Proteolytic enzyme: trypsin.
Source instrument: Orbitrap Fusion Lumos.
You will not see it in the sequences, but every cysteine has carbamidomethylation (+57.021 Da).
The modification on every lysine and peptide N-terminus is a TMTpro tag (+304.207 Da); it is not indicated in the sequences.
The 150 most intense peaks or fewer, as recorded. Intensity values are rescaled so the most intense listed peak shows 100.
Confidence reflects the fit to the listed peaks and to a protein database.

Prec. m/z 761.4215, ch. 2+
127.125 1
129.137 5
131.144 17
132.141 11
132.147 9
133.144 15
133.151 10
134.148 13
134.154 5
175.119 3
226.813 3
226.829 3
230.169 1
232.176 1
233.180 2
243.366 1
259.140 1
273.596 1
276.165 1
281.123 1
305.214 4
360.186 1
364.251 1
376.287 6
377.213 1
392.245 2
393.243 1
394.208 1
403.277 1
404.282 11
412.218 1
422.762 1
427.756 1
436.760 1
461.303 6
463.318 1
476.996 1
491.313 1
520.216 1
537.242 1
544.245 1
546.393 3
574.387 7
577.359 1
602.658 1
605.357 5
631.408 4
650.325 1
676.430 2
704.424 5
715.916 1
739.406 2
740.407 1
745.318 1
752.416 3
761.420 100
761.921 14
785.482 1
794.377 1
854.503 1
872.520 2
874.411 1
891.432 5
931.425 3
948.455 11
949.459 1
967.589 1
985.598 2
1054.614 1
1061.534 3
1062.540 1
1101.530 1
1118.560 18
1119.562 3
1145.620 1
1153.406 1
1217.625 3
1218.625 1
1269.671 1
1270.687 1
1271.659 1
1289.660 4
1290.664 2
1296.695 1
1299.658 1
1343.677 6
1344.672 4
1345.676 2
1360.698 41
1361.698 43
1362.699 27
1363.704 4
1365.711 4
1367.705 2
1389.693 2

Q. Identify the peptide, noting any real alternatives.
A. VGIGPGSICTTR, 99%

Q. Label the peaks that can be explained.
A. y1 175.119; y2 276.165; y3 377.213; y4 537.242; y5 650.325; y7 794.377; y8 891.432; y9 948.455; y10 1061.534; y11 1118.560; b1 404.282; b2 461.303; b3 574.387; b4 631.408; b6 785.482; b7 872.520; b8 985.598; b9 1145.620; y2-NH3 259.140; y3-NH3 360.186; y4-NH3 520.216; y8-NH3 874.411; y9-NH3 931.425; y11-NH3 1101.530; b7-H2O 854.503; b8-H2O 967.589; a1 376.287; a3 546.393; precursor-H2O 2+ 752.416; precursor 2+ 761.420; intact tag 305.214; reporter 127.125; reporter 129.137; reporter 131.144; reporter 132.141; reporter 132.147; reporter 133.144; reporter 133.151; reporter 134.148; reporter 134.154; precursor 2+ 13C 761.921; y9 13C 949.459; y10 13C 1062.540; y11 13C 1119.562

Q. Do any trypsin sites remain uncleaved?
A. Missed cleavages: none.

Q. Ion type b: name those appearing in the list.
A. b1, b2, b3, b4, b6, b7, b8 and b9.